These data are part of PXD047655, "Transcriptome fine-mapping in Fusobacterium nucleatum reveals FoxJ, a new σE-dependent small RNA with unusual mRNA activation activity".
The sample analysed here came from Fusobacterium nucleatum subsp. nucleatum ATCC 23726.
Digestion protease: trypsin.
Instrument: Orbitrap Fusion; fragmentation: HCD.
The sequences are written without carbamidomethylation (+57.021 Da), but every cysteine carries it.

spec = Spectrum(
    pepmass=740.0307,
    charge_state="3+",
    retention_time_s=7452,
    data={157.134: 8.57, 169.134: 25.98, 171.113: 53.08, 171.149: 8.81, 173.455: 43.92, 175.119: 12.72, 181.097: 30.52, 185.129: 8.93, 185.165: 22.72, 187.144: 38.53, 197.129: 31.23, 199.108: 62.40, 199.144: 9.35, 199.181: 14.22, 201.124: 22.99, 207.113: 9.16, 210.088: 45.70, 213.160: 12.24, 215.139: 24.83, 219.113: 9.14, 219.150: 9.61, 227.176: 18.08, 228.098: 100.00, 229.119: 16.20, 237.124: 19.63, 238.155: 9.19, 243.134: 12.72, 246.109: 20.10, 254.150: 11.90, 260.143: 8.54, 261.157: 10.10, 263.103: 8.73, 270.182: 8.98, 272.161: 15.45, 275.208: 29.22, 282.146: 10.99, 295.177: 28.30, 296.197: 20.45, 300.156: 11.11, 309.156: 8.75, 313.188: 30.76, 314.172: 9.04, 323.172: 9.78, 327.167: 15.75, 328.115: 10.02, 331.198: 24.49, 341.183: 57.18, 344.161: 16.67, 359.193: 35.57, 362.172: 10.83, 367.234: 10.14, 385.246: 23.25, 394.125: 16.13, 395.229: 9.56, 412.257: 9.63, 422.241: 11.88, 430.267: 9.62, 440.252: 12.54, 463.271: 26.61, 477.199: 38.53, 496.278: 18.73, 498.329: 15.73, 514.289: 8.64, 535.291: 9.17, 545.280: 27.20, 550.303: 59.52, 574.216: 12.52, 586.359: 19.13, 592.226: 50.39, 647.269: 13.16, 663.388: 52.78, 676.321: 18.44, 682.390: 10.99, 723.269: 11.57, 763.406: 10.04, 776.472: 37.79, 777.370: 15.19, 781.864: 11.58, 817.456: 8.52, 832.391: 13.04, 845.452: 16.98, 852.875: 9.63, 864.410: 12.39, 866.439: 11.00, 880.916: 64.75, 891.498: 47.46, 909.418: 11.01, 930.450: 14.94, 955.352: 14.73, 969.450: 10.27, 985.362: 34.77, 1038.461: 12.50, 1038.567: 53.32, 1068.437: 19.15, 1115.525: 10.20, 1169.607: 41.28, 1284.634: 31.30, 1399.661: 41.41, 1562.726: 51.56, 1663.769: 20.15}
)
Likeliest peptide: GSTIVPTYDDMFDILSGMKK - 99%
PTMs: none; Chemical formula: C98H156N22O32S2; Calculated monoisotopic mass: 2217.0697 Da; Precursor error: +0.2 ppm; Share of listed intensity explained: 45%; Organism: Fusobacterium nucleatum
Assigned peaks:
m/z 275.21: y2
m/z 463.27: y4
m/z 550.30: y5
m/z 663.39: y6
m/z 776.47: y7
m/z 891.50: y8
m/z 1038.57: y9
m/z 1169.61: y10
m/z 1284.63: y11
m/z 1399.66: y12
m/z 1562.73: y13
m/z 781.86: y13(2+)
m/z 1663.77: y14
m/z 832.39: y14(2+)
m/z 880.92: y15(2+)
m/z 930.45: y16(2+)
m/z 246.11: b3
m/z 359.19: b4
m/z 228.10: b3-H2O
m/z 341.18: b4-H2O
m/z 440.25: b5-H2O
m/z 331.20: a4
m/z 344.16: int. PTY-H2O
m/z 362.17: int. PTY
m/z 394.13: int. YDD
m/z 477.20: int. PTYD
m/z 592.23: int. PTYDD
m/z 723.27: int. PTYDDM